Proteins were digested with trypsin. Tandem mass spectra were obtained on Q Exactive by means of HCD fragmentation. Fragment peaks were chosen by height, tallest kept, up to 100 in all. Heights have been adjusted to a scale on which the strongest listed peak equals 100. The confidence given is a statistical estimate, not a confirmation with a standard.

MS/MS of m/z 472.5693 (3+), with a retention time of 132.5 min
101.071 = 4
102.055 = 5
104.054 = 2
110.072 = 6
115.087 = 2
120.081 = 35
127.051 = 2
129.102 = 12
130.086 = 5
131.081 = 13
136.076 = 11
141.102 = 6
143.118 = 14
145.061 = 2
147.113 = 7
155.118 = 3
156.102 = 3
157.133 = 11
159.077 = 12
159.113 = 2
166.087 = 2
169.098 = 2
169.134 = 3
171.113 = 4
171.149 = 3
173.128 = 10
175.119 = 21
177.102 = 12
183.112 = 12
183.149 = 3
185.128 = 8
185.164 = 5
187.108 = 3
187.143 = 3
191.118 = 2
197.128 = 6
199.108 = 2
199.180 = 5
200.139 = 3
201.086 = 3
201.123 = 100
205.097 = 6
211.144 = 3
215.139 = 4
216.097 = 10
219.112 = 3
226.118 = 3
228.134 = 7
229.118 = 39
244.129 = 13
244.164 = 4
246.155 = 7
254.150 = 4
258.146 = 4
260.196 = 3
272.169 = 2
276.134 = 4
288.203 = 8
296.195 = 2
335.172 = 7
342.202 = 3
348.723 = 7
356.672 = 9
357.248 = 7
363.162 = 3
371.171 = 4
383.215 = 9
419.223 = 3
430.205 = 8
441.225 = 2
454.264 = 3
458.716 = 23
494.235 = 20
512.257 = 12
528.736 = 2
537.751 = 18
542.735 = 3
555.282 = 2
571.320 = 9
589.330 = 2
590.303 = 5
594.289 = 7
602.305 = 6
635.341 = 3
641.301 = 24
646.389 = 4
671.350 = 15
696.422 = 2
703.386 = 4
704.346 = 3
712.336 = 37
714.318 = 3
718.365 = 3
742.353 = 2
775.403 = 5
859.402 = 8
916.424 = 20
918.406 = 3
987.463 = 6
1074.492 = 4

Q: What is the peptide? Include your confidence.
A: DLLSAGFAEEHAR
Certainty: confident

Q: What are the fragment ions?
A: 201.123 -> a2, 229.118 -> b2, 712.336 -> y6, 120.081 -> imm. F, 641.301 -> y5, 458.716 -> y8^2+, 175.119 -> y1, 916.424 -> y8, 494.235 -> y9^2+, 537.751 -> y10^2+, 131.081 -> int(SA-CO), 512.257 -> y4, 159.077 -> int(SA), 177.102 -> int(GF-CO), 216.097 -> int(SAG), 383.215 -> y3, 356.672 -> y6^2+, 430.205 -> y7^2+, 859.402 -> y7, 594.289 -> y11^2+, 246.155 -> y2, 987.463 -> y9, 205.097 -> int(GF), 110.072 -> imm. H, 102.055 -> imm. E, 775.403 -> b8, 276.134 -> int(AGF), 1074.492 -> y10, 342.202 -> b3, 201.086 -> int(AE), 219.112 -> int(FA), 191.118 -> int(FA-CO)

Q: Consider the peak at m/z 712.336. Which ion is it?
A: That's y6 at m/z 712.336, in other words the last 6 residues (AEEHAR), charge 1+.

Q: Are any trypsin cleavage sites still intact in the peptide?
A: Zero missed sites.

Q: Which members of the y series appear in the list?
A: y1, y2, y3, y4, y5, y6, y7, y8, y9, y10 and y11.